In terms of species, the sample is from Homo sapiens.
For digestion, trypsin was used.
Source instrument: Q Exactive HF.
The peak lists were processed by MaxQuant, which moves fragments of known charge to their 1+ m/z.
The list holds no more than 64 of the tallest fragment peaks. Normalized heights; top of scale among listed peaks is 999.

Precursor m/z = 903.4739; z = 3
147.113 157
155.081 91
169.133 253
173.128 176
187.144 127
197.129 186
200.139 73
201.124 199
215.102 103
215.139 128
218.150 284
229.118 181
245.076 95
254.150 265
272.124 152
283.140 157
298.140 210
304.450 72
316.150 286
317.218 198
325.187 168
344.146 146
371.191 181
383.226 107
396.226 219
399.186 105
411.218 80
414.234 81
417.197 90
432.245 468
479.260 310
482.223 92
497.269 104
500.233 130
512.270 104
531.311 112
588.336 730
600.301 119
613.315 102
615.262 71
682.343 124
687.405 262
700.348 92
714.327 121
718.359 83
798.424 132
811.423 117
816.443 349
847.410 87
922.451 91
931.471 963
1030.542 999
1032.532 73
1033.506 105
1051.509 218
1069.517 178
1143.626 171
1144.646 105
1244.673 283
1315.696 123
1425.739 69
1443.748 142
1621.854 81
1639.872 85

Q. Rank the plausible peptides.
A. LDSLTTSFGFPVGAATLVDEVGVDVAK, probability 0.99

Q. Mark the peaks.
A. 1030.54: y_10, 931.47: y_9, 588.34: y_6, 432.25: y_4, 816.44: y_8, 316.15: b_3, 218.15: y_2, 1244.67: y_12, 254.15: int. PVG, 687.41: y_7, 169.13: int. PV-CO, 396.23: int. PVGAA, 1051.51: b_10-H2O, 298.14: b_3-H2O, 201.12: a_2, 317.22: y_3, 197.13: int. PV, 229.12: b_2, 371.19: int. VGVD, 1069.52: b_10, 1143.63: y_11, 325.19: int. PVGA, 147.11: y_1, 272.12: int. GVD, 344.15: int. VDE, 798.42: y_24³⁺, 215.14: int. LT, 187.14: int. LT-CO, 1315.70: y_13, 531.31: y_5, 512.27: b_5-H2O, 497.27: int. PVGAAT, 215.10: int. VD, 613.32: b_6-H2O, 245.08: int. DE, 700.35: b_7-H2O, 922.45: b_9, 417.20: int. DSLT, 847.41: b_8-H2O, 1639.87: y_17, 718.36: b_7, 414.23: y_4-H2O, 411.22: b_4-H2O, 200.14: y_2-H2O